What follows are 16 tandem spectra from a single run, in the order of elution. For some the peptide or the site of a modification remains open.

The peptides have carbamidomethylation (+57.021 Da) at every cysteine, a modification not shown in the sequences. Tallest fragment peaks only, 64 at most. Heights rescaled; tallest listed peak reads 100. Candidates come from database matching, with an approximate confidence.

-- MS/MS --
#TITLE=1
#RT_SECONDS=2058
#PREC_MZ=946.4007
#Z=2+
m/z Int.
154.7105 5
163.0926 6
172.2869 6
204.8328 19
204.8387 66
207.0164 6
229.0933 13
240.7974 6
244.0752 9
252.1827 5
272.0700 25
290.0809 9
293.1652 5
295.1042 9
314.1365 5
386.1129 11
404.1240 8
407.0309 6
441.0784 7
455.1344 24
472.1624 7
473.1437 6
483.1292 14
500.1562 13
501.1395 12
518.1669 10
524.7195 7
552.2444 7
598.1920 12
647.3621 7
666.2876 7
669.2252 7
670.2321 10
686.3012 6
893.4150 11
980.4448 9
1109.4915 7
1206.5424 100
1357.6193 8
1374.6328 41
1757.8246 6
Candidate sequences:
#1 ECNNPAPESGGLNCTGSK [99%]
Bond coverage: 9 of 17; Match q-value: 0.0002; Stretches of unproven order: E1-C2, P5-A6, G10-L12, C14-K18
Peak identities: internal NN at 229.0933, b2-H2O+ at 272.0700, b2+ at 290.0809, internal PES at 314.1365, b3-H2O+ at 386.1129, b3+ at 404.1240, b4-H2O+ at 500.1562, b4-NH3+ at 501.1395, b4+ at 518.1669, y5+ at 552.2444, b5-NH3+ at 598.1920, y6+ at 666.2876, b6-NH3+ at 669.2252, y9+ at 893.4150, y10+ at 980.4448, y11+ at 1109.4915, y12+ at 1206.5424, y14+ at 1374.6328

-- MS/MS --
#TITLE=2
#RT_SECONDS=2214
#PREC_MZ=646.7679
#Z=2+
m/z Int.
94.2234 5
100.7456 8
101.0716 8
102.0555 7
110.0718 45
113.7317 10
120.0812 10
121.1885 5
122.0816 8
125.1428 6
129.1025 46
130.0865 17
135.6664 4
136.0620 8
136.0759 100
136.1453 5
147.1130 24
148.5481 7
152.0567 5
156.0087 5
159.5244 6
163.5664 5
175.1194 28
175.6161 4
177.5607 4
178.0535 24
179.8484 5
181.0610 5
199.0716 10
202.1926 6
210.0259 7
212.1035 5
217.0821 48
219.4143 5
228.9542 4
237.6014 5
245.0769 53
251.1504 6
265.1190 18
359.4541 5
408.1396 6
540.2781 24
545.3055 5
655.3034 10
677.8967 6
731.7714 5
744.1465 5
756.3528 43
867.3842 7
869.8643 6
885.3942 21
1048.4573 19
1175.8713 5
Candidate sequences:
#1 DEYETDTTYR [99%]
Bond coverage: 6 of 9; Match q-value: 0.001; Stretches of unproven order: D1-E2, T7-Y9
Peak identities: immonium E at 102.0555, immonium Y at 136.0759, y1+ at 175.1194, a2+ at 217.0821, b2+ at 245.0769, internal TY at 265.1190, b3+ at 408.1396, y4+ at 540.2781, y5+ at 655.3034, y6+ at 756.3528, y7-H2O+ at 867.3842, y7+ at 885.3942, y8+ at 1048.4573

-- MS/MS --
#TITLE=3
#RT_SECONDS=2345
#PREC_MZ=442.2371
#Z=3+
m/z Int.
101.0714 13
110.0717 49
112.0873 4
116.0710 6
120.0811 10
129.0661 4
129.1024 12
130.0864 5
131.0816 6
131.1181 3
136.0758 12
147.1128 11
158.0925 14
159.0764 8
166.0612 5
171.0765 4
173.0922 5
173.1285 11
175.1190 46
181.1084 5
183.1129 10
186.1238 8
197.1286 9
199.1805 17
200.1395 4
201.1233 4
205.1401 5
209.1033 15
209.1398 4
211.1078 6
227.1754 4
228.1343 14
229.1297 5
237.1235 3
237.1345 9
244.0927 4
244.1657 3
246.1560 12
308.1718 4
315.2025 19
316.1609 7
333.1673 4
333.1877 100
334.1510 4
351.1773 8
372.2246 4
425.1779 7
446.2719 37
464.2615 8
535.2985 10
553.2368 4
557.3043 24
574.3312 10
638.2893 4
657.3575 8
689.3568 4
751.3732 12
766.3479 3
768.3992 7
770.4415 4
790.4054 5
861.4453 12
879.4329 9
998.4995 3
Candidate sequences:
#1 LNVHATDQISAR [99%]
Bond coverage: 10 of 11; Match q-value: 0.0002; Stretches of unproven order: L1-N2
Peak identities: immonium Q at 101.0714, immonium H at 110.0717, immonium R-NH3 at 112.0873, internal SA-CO at 131.0816, y1-NH3+ at 158.0925, internal SA at 159.0764, internal AT at 173.0922, internal IS-CO at 173.1285, y1+ at 175.1190, internal HA-CO at 181.1084, internal IS-H2O at 183.1129, a2+ at 200.1395, internal IS at 201.1233, internal HA at 209.1033, internal VH-CO at 209.1398, b2-NH3+ at 211.1078, b2+ at 228.1343, y2-NH3+ at 229.1297, internal VH at 237.1345, internal DQ at 244.0927, y2+ at 246.1560, internal VHA at 308.1718, y3-NH3+ at 316.1609, y3+ at 333.1877, internal NVH at 351.1773, internal HATD at 425.1779, y4+ at 446.2719, b4+ at 464.2615, b5+ at 535.2985, y5-NH3+ at 557.3043, y5+ at 574.3312, y6+ at 689.3568, b7+ at 751.3732, y7+ at 790.4054, y8+ at 861.4453, b8+ at 879.4329, y9+ at 998.4995

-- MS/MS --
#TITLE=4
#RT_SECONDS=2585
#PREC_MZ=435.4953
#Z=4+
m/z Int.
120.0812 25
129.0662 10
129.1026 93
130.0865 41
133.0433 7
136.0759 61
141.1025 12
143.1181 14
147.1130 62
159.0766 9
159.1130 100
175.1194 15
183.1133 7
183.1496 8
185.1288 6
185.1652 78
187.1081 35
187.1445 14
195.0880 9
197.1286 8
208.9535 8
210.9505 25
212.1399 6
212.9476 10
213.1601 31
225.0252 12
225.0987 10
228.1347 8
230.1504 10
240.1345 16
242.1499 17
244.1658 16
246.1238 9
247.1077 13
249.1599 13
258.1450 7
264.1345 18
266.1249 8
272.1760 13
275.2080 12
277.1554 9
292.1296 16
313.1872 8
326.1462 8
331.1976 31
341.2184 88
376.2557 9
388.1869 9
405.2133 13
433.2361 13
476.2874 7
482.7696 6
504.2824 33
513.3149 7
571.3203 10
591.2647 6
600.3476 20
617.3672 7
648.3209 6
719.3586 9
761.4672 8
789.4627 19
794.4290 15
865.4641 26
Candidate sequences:
#1 VIQYLASVAGHSHTKK [99%]
Bond coverage: 12 of 15; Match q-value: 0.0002; Stretches of unproven order: V1-I2, A6-S7, G10-H11
Peak identities: internal AG at 129.0662, y1-H2O+ at 129.1026, y1-NH3+ at 130.0865, immonium Y at 136.0759, y1+ at 147.1130, internal AS at 159.0766, internal SV-CO at 159.1130, internal LA at 185.1288, a2+ at 185.1652, internal SV at 187.1081, internal GH at 195.0880, internal TK-H2O at 212.1399, b2+ at 213.1601, internal HS at 225.0987, internal VAG at 228.1347, internal TK at 230.1504, internal ASV-H2O at 240.1345, internal IQ at 242.1499, internal YL-CO at 249.1599, internal ASV at 258.1450, internal QY-CO at 264.1345, internal AGH at 266.1249, y2+ at 275.2080, internal YL at 277.1554, internal QY at 292.1296, internal SHT at 326.1462, b3+ at 341.2184, y3+ at 376.2557, internal IQY at 405.2133, y8++ at 433.2361, a4+ at 476.2874, y9++ at 482.7696, b4+ at 504.2824, y4+ at 513.3149, y5+ at 600.3476, b5+ at 617.3672, y7+ at 794.4290, y8+ at 865.4641

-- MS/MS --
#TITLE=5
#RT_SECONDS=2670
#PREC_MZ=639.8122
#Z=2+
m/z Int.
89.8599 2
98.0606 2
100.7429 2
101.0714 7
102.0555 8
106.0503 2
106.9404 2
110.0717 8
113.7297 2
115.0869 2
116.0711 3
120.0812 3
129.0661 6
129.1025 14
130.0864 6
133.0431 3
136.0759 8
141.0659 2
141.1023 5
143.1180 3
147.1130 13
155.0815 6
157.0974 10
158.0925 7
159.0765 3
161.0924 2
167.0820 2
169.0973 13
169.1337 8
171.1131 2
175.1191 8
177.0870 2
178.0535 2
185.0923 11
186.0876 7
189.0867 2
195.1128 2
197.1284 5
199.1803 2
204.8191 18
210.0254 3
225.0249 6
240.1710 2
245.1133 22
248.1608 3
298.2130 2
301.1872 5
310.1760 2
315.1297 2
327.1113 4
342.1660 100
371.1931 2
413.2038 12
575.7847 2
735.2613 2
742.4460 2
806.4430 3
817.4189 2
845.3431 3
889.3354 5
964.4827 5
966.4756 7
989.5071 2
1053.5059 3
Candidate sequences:
#1 GAPSCGLM[Oxidation]AGLTK [90%]
Bond coverage: 6 of 12; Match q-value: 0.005; Stretches of unproven order: G1-A2, G6-L11
Peak identities: a2+ at 101.0714, b2+ at 129.0661, y1-H2O+ at 129.1025, y1-NH3+ at 130.0864, immonium C(cam) at 133.0431, y1+ at 147.1130, y2+ at 248.1608, y11++ at 575.7847, y8-CH4SO+ at 742.4460, y8+ at 806.4430, y9+ at 966.4756, y10-CH4SO+ at 989.5071, y10+ at 1053.5059

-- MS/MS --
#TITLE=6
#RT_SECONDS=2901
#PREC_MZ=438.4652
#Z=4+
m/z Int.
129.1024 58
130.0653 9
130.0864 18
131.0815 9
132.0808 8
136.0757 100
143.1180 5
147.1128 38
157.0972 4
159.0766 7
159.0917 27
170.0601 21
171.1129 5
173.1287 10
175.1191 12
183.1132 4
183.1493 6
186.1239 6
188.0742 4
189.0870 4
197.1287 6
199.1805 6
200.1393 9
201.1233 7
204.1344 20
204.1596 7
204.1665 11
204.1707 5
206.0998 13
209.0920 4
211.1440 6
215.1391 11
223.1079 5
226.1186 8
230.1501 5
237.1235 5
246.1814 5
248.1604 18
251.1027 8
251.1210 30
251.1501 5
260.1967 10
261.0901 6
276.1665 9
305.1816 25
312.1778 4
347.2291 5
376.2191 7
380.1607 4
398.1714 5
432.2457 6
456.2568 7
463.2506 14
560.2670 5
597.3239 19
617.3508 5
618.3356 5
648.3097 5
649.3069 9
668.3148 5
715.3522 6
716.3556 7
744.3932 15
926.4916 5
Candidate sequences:
#1 DKWTHIAGTYDSATGK [90%]
Bond coverage: 6 of 15; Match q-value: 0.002; Stretches of unproven order: D1-H5, I6-D11
Peak identities: y1-H2O+ at 129.1024, y1-NH3+ at 130.0864, immonium Y at 136.0757, y1+ at 147.1128, immonium W at 159.0917, y2-H2O+ at 186.1239, y2+ at 204.1344, b2-H2O+ at 226.1186, y3+ at 305.1816, y4+ at 376.2191, y5+ at 463.2506, y6-H2O+ at 560.2670, b5+ at 668.3148

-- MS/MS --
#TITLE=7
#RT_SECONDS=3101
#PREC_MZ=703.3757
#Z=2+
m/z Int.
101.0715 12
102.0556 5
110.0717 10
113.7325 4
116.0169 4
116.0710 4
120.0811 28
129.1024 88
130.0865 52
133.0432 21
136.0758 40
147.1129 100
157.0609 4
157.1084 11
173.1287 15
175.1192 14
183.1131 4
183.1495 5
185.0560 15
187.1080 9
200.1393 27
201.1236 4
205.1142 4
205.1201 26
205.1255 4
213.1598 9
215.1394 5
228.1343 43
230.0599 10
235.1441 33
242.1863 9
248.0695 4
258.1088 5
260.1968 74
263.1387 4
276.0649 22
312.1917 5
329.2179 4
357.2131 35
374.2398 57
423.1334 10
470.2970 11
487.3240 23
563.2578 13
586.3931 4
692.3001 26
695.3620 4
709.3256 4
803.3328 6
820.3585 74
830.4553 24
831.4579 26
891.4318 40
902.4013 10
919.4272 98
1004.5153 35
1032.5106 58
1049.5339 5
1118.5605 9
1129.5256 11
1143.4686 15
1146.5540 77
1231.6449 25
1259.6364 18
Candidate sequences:
#1 RNYEEQVINLK [99%]
Bond coverage: 7 of 10; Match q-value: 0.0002; Stretches of unproven order: R1-E4
Peak identities: immonium Q at 101.0715, immonium E at 102.0556, y1-H2O+ at 129.1024, y1-NH3+ at 130.0865, immonium Y at 136.0758, y1+ at 147.1129, internal QV-CO at 200.1393, internal VI at 213.1598, internal QV at 228.1343, y2-H2O+ at 242.1863, internal EQ at 258.1088, y2+ at 260.1968, y3-NH3+ at 357.2131, y3+ at 374.2398, y4-NH3+ at 470.2970, y4+ at 487.3240, b4+ at 563.2578, y5+ at 586.3931, b5+ at 692.3001, b6-NH3+ at 803.3328, b6+ at 820.3585, a7+ at 891.4318, b7-NH3+ at 902.4013, b7+ at 919.4272, a8+ at 1004.5153, b8+ at 1032.5106, a9+ at 1118.5605, b9-NH3+ at 1129.5256, b9+ at 1146.5540, a10+ at 1231.6449, b10+ at 1259.6364

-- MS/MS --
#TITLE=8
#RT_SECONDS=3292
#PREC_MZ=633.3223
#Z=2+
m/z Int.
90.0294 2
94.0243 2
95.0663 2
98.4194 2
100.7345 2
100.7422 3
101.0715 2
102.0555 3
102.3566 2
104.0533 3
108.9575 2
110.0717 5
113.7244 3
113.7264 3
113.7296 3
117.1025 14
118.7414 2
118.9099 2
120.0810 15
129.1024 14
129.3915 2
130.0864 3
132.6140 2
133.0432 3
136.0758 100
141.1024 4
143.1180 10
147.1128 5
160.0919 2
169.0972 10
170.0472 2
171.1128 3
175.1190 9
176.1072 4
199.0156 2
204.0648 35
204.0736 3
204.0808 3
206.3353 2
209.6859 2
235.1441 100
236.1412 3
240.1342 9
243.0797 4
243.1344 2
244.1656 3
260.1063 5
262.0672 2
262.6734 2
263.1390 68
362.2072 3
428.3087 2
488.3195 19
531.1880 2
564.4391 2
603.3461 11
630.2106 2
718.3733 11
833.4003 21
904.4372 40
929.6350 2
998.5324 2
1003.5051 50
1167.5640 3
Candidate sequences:
#1 VYVADDDVLTR [99%]
Bond coverage: 7 of 10; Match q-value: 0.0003; Stretches of unproven order: V1-Y2, V8-T10
Peak identities: immonium Y at 136.0758, internal VA-CO at 143.1180, internal VA at 171.1128, y1+ at 175.1190, a2+ at 235.1441, b2+ at 263.1390, b3+ at 362.2072, y4+ at 488.3195, y5+ at 603.3461, y6+ at 718.3733, y7+ at 833.4003, y8+ at 904.4372, y9+ at 1003.5051

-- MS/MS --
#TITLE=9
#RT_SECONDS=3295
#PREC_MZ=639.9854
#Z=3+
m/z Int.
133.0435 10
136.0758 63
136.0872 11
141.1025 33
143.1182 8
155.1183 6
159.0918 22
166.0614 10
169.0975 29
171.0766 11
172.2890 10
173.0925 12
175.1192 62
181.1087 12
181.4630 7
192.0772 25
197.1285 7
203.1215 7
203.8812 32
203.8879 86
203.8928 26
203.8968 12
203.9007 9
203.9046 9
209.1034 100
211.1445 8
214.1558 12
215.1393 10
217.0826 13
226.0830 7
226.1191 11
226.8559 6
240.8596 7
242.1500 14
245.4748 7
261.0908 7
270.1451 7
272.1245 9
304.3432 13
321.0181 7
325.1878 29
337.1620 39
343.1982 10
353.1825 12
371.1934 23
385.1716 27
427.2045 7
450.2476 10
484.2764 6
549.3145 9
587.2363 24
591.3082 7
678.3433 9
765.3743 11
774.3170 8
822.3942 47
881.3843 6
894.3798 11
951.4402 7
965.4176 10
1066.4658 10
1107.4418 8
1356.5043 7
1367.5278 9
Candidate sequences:
#1 EAAVVLPATDEGSSSVTER [99%]
Bond coverage: 9 of 18; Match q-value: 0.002; Stretches of unproven order: E1-A3, V5-T9, S15-E18
Peak identities: a2+ at 173.0925, y1+ at 175.1192, b3+ at 272.1245, a4+ at 343.1982, b4-H2O+ at 353.1825, b4+ at 371.1934, y5+ at 591.3082, y6+ at 678.3433, y7+ at 765.3743, y8+ at 822.3942, y9+ at 951.4402, y10+ at 1066.4658
Another precursor seems to contribute: AHQLVMEGYNWCHDR [z=3] - b2+ at 209.1034, b3+ at 337.1620, y3+ at 427.2045, b4+ at 450.2476, b5+ at 549.3145, y4+ at 587.2363, y8+ at 1107.4418, y10+ at 1367.5278

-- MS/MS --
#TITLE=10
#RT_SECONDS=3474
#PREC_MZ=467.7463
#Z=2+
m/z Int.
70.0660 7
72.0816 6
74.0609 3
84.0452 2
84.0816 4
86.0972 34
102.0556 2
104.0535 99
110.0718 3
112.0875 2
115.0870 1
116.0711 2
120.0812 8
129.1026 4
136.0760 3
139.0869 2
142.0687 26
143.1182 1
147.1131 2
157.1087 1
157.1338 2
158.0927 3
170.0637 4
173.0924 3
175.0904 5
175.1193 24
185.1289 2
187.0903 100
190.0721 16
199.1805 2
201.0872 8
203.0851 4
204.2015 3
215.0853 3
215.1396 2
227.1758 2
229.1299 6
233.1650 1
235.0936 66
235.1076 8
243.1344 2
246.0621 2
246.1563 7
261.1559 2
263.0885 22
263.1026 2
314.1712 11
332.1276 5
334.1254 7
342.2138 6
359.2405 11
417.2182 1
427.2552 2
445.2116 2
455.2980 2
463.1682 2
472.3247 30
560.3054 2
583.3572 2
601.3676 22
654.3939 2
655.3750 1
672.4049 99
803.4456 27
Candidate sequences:
#1 MMAEILAR [99%]
Bond coverage: 7 of 7; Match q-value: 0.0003; Stretches of unproven order: none
Peak identities: immonium E-H2O at 84.0452, immonium L/I at 86.0972, immonium E at 102.0556, immonium M at 104.0535, immonium R-NH3 at 112.0875, y1-H2O+ at 157.1087, internal LA-CO at 157.1338, y1-NH3+ at 158.0927, internal AE-CO at 173.0924, internal MA-CO at 175.0904, y1+ at 175.1193, internal LA at 185.1289, internal IL-CO at 199.1805, internal AE at 201.0872, internal MA at 203.0851, internal EI-CO at 215.1396, internal IL at 227.1758, y2-NH3+ at 229.1299, a2+ at 235.0936, internal EI at 243.1344, y2+ at 246.1563, b2+ at 263.0885, internal AEI at 314.1712, internal MAE at 332.1276, b3+ at 334.1254, y3-NH3+ at 342.2138, y3+ at 359.2405, internal AEIL at 427.2552, internal MAEI at 445.2116, y4-NH3+ at 455.2980, b4+ at 463.1682, y4+ at 472.3247, y5-H2O+ at 583.3572, y5+ at 601.3676, y6-H2O+ at 654.3939, y6-NH3+ at 655.3750, y6+ at 672.4049, y7+ at 803.4456

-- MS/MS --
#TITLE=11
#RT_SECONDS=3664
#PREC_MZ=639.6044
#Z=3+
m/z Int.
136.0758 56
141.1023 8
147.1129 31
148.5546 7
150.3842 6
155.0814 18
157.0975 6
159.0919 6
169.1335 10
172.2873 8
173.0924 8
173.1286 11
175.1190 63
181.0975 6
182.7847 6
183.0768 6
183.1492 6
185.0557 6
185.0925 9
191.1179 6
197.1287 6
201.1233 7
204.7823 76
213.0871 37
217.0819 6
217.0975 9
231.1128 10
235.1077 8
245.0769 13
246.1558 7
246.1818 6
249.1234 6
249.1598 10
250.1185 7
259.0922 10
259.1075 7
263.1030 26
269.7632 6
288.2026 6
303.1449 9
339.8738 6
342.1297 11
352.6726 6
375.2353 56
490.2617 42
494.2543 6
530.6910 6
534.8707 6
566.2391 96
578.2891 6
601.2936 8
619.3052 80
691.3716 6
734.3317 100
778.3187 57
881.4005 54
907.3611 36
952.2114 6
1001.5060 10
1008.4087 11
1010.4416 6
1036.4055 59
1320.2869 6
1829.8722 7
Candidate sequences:
#1 YRMDPDEEFDEDSLR [99%]
Bond coverage: 10 of 14; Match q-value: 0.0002; Stretches of unproven order: Y1-D4, P5-D6
Peak identities: immonium Y at 136.0758, internal SL-CO at 173.1286, y1+ at 175.1190, internal DP-CO at 185.0925, internal SL at 201.1233, internal DP at 213.0871, internal DE-CO at 217.0819, internal FD-CO at 235.1077, internal DE at 245.0769, internal EE at 259.0922, internal FD at 263.1030, y2+ at 288.2026, b2-NH3+ at 303.1449, internal PDE at 342.1297, y3+ at 375.2353, y4+ at 490.2617, b4+ at 566.2391, y5-H2O+ at 601.2936, y5+ at 619.3052, y6+ at 734.3317, b6+ at 778.3187, y7+ at 881.4005, b7+ at 907.3611, a8+ at 1008.4087, y8+ at 1010.4416, b8+ at 1036.4055

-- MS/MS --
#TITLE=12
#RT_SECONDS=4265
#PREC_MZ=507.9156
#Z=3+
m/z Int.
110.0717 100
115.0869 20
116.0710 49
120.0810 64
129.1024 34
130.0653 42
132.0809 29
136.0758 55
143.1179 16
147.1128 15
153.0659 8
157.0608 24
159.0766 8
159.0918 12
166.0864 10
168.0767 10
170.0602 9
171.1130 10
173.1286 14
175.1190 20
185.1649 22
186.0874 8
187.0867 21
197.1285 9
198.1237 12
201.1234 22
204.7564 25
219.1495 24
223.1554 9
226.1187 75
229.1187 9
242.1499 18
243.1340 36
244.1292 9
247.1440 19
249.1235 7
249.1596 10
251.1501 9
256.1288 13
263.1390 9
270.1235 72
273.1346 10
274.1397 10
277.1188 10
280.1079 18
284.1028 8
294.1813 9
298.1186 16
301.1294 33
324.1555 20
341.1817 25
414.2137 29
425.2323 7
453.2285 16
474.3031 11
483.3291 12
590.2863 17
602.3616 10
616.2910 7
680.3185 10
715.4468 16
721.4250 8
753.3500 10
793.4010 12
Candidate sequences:
#1 EWLYHIMAHPQP [90%]
Bond coverage: 5 of 11; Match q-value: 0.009; Stretches of unproven order: E1-H5, M7-H9
Peak identities: immonium H at 110.0717, y1+ at 116.0710, immonium Y at 136.0758, immonium W at 159.0918, y2-H2O+ at 226.1187, y2+ at 244.1292, b2-H2O+ at 298.1186, y3-NH3+ at 324.1555, y3+ at 341.1817, internal LYH at 414.2137, internal HIMA at 453.2285, y6+ at 680.3185, y7+ at 793.4010

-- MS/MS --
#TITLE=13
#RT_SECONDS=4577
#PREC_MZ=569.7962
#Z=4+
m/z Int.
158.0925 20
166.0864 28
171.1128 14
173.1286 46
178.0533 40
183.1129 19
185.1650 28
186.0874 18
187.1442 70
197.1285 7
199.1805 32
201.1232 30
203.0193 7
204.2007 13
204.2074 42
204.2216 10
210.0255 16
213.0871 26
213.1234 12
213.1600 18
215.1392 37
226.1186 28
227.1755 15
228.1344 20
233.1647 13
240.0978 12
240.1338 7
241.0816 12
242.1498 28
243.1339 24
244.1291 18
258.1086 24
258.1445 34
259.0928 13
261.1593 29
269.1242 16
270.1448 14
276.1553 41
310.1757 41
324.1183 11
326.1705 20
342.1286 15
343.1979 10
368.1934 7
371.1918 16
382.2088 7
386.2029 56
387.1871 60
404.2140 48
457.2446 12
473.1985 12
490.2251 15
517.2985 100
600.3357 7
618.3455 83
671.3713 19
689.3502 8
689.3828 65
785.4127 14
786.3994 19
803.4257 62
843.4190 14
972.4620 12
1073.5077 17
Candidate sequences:
#1 DKNDKLEETISSLNATIQEK [99%]
Bond coverage: 11 of 19; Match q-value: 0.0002; Stretches of unproven order: D1-K2, N3-D4, K5-E7, I10-L13, E19-K20
Peak identities: internal NA-CO at 158.0925, internal IS-CO at 173.1286, internal IS-H2O at 183.1129, internal NA at 186.0874, internal TI-CO at 187.1442, internal TI-H2O at 197.1285, internal IS at 201.1232, internal TI at 215.1392, b2-H2O+ at 226.1186, internal LN at 228.1344, internal QE-H2O at 240.0978, internal EE-H2O at 241.0816, internal IQ at 242.1498, internal LE at 243.1339, b2+ at 244.1291, internal QE at 258.1086, y2-H2O+ at 258.1445, internal EE at 259.0928, y2+ at 276.1553, internal TIQ at 343.1979, internal IQE at 371.1918, y3-H2O+ at 386.2029, y3-NH3+ at 387.1871, y3+ at 404.2140, b4+ at 473.1985, y4+ at 517.2985, y5-H2O+ at 600.3357, y5+ at 618.3455, y6-H2O+ at 671.3713, y6+ at 689.3828, y7-H2O+ at 785.4127, y7-NH3+ at 786.3994, y7+ at 803.4257, b7+ at 843.4190, b8+ at 972.4620, b9+ at 1073.5077

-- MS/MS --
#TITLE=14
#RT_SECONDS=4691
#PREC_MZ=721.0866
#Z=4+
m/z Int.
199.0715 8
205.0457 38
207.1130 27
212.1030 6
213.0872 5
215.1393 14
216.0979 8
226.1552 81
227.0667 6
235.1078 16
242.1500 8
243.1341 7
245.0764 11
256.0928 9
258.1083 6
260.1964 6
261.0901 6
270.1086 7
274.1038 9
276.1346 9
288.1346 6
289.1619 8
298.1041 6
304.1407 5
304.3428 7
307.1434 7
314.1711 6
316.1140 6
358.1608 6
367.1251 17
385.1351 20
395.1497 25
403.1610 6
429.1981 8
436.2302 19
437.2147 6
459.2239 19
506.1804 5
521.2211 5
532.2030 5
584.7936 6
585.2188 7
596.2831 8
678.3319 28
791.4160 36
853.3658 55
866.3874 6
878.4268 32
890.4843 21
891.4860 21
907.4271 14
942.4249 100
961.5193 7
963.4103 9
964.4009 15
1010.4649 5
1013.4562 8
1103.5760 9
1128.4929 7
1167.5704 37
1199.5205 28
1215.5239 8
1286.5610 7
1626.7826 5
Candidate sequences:
#1 ALEDASFQPCHPFVDPKPFIM[Oxidation]MCK [50%]
#2 ALEDASFQPCHPFVDPKPFIMM[Oxidation]CK [40%]
Localization is not certain.
Peak identities, taking the likeliest candidate: y2+ at 307.1434, b3+ at 314.1711, b4+ at 429.1981, y4-CH4SO+ at 521.2211, y4+ at 585.2188, y7-CH4SO+ at 878.4268, y7+ at 942.4249, y16++ at 1010.4649, y9-CH4SO+ at 1103.5760, y9+ at 1167.5704

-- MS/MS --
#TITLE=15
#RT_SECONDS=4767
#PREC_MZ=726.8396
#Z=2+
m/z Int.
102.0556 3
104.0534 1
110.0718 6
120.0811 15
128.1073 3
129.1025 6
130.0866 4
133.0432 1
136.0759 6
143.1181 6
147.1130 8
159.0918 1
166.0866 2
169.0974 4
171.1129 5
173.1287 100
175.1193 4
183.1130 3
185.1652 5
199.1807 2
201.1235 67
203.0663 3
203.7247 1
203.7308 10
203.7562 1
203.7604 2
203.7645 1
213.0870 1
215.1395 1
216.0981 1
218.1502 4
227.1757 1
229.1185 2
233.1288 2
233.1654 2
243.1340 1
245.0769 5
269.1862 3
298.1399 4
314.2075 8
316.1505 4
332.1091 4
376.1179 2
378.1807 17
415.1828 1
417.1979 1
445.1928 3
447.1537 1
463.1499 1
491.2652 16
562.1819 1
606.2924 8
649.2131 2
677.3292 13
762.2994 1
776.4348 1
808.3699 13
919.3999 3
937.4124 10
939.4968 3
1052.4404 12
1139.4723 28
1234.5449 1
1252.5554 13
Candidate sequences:
#1 SILSDEMADLCAK [99%]
Bond coverage: 11 of 12; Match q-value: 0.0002; Stretches of unproven order: S1-I2
Peak identities: immonium E at 102.0556, immonium M at 104.0534, y1-H2O+ at 129.1025, y1-NH3+ at 130.0866, immonium C(cam) at 133.0432, y1+ at 147.1130, a2+ at 173.1287, b2-H2O+ at 183.1130, internal IL-CO at 199.1807, b2+ at 201.1235, internal SD at 203.0663, y2+ at 218.1502, internal IL at 227.1757, internal DL at 229.1185, internal DE at 245.0769, internal LSD-H2O at 298.1399, b3+ at 314.2075, internal LSD at 316.1505, internal SDE at 332.1091, internal DEM at 376.1179, y3+ at 378.1807, internal LSDE at 445.1928, internal DEMA at 447.1537, internal SDEM at 463.1499, y4+ at 491.2652, y5+ at 606.2924, y6+ at 677.3292, y7+ at 808.3699, y8-H2O+ at 919.3999, y8+ at 937.4124, y9+ at 1052.4404, y10+ at 1139.4723, y11-H2O+ at 1234.5449, y11+ at 1252.5554

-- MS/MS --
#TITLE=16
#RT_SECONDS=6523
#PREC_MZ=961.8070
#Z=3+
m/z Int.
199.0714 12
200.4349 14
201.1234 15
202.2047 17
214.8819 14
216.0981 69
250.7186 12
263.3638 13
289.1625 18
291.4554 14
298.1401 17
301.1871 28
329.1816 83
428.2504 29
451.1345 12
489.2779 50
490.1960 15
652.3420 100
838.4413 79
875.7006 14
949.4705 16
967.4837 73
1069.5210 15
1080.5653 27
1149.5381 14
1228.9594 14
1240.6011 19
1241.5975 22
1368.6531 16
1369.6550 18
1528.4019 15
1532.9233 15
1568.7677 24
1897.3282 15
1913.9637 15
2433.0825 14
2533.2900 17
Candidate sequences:
#1 SGAIVGDSAESLEVSIQCLESVYSINR [90%]
Bond coverage: 12 of 26; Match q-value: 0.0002; Stretches of unproven order: S1-A3, G6-V14, S15-I16, S21-V22, S24-I25, N26-R27
Peak identities: internal SL at 201.1234, b3+ at 216.0981, y2+ at 289.1625, a4+ at 301.1871, b4+ at 329.1816, b5+ at 428.2504, y4+ at 489.2779, internal CLES at 490.1960, y5+ at 652.3420, y7+ at 838.4413, y8-H2O+ at 949.4705, y8+ at 967.4837, b12-H2O+ at 1069.5210, y9+ at 1080.5653, y10+ at 1240.6011, y10+ isotope at 1241.5975, y11+ at 1368.6531, y11+ isotope at 1369.6550, y13+ at 1568.7677

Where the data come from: The peptides result from digestion with trypsin. Mass spectrometer used: Q Exactive.